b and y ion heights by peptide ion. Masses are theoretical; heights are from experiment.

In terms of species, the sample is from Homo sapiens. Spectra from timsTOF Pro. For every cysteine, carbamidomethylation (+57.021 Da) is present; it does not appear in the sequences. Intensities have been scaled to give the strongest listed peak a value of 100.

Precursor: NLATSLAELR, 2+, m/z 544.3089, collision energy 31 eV
228.134(23) b2;
288.203(50) y2;
299.171(55) b3;
400.219(37) b4;
487.251(25) b5;
488.283(43) y4;
601.367(55) y5;
688.399(33) y6;
789.446(100) y7;
800.415(16) b8;
860.484(50) y8

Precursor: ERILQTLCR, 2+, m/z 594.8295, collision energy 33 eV
286.151(38) b2;
512.319(26) b4;
677.340(100) y5;
790.424(59) y6;
903.508(21) y7;
1014.540(38) b8

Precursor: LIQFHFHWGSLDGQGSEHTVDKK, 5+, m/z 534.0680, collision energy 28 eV
275.208(38) y2;
355.234(40) b3;
390.235(57) y3;
428.730(62) y7 2+;
472.246(68) y8 2+;
500.757(100) y9 2+;
583.798(84) b9 2+;
590.351(45) y5;
593.297(65) y11 2+;
627.314(77) b10 2+;
639.361(43) b5;
650.810(55) y12 2+;
727.410(31) y6;
741.370(66) b12 2+;
786.430(34) b6;
856.452(87) y7;
872.418(62) y16 2+;
923.489(53) b7;
943.484(38) y8;
1000.506(12) y9;
1089.511(43) b19 2+;
1253.621(17) b10

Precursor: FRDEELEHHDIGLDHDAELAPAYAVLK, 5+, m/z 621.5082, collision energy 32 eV
381.231(33) y7 2+;
416.750(34) y8 2+;
430.302(53) y4;
528.741(57) b8 2+;
548.246(31) b4;
593.366(31) y5;
654.784(32) b10 2+;
664.403(35) y6;
677.289(59) b5;
711.326(100) b11 2+;
739.837(35) b12 2+;
761.456(20) y7;
790.373(21) b6;
832.493(20) y8;
853.892(27) b14 2+;
919.416(21) b7;
922.422(22) b15 2+;
979.935(29) b16 2+;
1015.454(31) b17 2+;
1056.474(16) b8;
1079.975(31) b18 2+;
1278.640(25) y23 2+

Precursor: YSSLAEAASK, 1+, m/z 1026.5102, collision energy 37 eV
376.219(65) y4;
451.219(97) b4;
689.383(62) y7;
776.415(41) y8;
793.373(58) b8;
880.405(100) b9

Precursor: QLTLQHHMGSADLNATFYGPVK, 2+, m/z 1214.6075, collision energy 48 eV
563.319(64) y5;
710.387(56) y6;
721.399(45) b6;
858.458(57) b7;
989.499(100) b8

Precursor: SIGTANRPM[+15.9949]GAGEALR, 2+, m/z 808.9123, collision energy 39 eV
359.240(100) y3;
430.230(59) b5;
673.363(73) y7;
700.374(84) b7;
917.451(55) y9;
1001.483(25) b10

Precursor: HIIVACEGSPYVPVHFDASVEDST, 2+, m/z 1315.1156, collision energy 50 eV
364.234(100) b3;
534.340(84) b5;
823.413(69) b7;
967.467(44) b9;
1303.580(45) y12;
1326.651(50) b12

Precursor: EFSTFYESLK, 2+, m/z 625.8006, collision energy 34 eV
347.229(69) y3;
476.271(31) y4;
639.335(43) y5;
786.403(100) y6;
887.451(81) y7;
974.483(76) y8;
1121.551(63) y9

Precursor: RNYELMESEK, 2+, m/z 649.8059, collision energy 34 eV
492.230(51) y4;
563.257(57) b4;
676.341(53) b5;
807.382(100) b6;
936.424(46) b7;
1023.456(54) b8;
1152.499(74) b9

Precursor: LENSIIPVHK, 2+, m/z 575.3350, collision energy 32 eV
243.134(18) b2;
284.172(23) y2;
357.177(12) b3;
383.240(12) y3;
444.209(23) b4;
480.293(100) y4;
557.293(8) b5;
593.377(22) y5;
706.461(25) y6;
793.493(37) y7;
907.536(35) y8;
1036.579(13) y9

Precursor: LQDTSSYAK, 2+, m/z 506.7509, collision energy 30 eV
218.150(35) y2;
381.213(52) y3;
468.245(55) y4;
555.277(80) y5;
656.325(100) y6;
771.352(80) y7;
795.352(62) b7;
899.411(69) y8

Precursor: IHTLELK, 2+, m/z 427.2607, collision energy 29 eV
251.150(38) b2;
260.197(82) y2;
352.198(28) b3;
389.239(36) y3;
465.282(31) b4;
502.324(47) y4;
594.325(55) b5;
603.371(100) y5;
707.409(30) b6;
740.430(37) y6